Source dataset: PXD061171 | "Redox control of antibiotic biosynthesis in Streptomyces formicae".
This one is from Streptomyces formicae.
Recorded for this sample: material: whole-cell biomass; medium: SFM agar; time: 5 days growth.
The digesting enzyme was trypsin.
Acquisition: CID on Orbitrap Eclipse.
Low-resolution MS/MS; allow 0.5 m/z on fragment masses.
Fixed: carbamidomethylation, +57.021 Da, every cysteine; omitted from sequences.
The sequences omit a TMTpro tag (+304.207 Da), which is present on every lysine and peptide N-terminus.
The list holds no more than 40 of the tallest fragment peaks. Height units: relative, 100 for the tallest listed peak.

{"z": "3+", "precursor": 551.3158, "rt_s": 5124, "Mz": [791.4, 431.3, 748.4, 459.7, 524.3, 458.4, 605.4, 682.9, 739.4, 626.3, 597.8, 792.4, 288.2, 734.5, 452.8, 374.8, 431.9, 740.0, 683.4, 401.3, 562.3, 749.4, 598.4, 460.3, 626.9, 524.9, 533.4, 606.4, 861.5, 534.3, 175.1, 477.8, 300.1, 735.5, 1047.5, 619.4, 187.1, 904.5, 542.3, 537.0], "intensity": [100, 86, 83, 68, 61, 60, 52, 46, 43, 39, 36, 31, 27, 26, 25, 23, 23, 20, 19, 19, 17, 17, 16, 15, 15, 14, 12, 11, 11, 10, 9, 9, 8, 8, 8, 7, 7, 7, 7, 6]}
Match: GTVGELGEFGLIR
Posterior probability: 99%
Other contenders: -
Elemental formula: C68[13C]7H123N17[15N]2O22; Monoisotopic mass: 1650.9266 Da; Matched intensity: 84%; Bonds covered: 10 of 12; Source protein: Thiamine-monophosphate kinase (thiL, A0A291QGC6); Residues: 3-15; Precursor neutral mass: 1650.926 Da
Annotation: 175.1 y1, 288.2 y2, 401.3 y3, 458.4 y4, 605.4 y5, 734.5 y6, 791.4 y7, 904.5 y8, 452.8 y8++, 562.3 b3, 619.4 b4, 748.4 b5, 374.8 b5++, 861.5 b6, 431.3 b6++, 459.7 b7++, 1047.5 b8, 524.3 b8++, 597.8 b9++, 626.3 b10++, 682.9 b11++, 739.4 b12++, 537.0 y10-H2O++, 606.4 y5 M+1, 735.5 y6 M+1, 749.4 b5 M+1, 792.4 y7 M+1